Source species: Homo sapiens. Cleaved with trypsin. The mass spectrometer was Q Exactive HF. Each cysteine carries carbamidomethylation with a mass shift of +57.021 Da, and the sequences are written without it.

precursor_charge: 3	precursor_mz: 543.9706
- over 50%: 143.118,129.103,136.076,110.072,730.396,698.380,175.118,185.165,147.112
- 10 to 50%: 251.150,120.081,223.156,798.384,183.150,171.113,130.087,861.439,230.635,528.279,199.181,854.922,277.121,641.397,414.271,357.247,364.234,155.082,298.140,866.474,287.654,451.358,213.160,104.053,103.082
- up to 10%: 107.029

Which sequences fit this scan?
AVIREEYQNLGPIK [secure, 99%]

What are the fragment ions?
129.103,y(1)-H2O
130.087,y(1)-NH3
136.076,imm Y
143.118,a(2)
147.112,y(1)
155.082,internal GP
171.113,b(2)
185.165,internal VI-CO
213.160,internal VI
357.247,y(3)
414.271,y(4)
528.279,internal IREE
641.397,y(6)
698.380,b(6)
730.396,y(12)++
861.439,b(7)